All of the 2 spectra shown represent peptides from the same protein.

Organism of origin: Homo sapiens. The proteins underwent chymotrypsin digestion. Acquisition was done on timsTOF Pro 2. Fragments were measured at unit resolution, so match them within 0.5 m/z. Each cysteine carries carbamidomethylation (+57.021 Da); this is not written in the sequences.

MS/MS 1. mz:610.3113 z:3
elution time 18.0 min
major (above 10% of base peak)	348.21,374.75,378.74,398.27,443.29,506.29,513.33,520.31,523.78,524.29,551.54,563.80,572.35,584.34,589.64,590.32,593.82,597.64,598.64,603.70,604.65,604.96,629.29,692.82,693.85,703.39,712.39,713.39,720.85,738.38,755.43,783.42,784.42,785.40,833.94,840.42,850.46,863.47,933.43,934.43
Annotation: 443.29 (y4); 506.29 (b9^2); 523.78 (y9^2); 563.80 (b10^2); 572.35 (y5-H2O); 584.34 (b5); 590.32 (y5); 693.85 (b12^2); 703.39 (y6); 712.39 (b6); 713.39 (b6+i); 755.43 (a7); 783.42 (b7); 784.42 (b7+i); 933.43 (y8); 934.43 (y8+i)
Match: RLEQGQAIDDLM(ox)PAQK
Estimated confidence: 99%
Runners-up: none in contention

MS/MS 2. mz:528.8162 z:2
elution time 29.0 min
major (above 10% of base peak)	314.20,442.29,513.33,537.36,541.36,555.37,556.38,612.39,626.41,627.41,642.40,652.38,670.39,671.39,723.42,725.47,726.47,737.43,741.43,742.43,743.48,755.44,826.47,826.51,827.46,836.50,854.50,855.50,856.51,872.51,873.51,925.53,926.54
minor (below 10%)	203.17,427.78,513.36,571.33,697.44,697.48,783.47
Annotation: 203.17 (y2); 314.20 (b3); 427.78 (b8^2 or y8-H2O^2); 442.29 (b4); 537.36 (b5-H2O); 555.37 (b5); 556.38 (b5+i); 626.41 (b6); 697.48 (a7); 725.47 (b7); 726.47 (b7+i); 743.48 (y7); 826.51 (a8); 836.50 (b8-H2O); 854.50 (b8); 855.50 (b8+i); 872.51 (y8); 873.51 (y8+i); 925.53 (b9); 926.54 (b9+i)
Match: AIEKLAVEAL
Estimated confidence: 98%
Runners-up: none in contention

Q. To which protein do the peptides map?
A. Creatine kinase B-type (CKB, P12277).

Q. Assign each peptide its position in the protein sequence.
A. AIEKLAVEAL (153-162), RLEQGQAIDDLMPAQK (366-381).

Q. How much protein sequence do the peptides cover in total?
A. Residues covered: 26; residues in the protein: 381; coverage: 7%.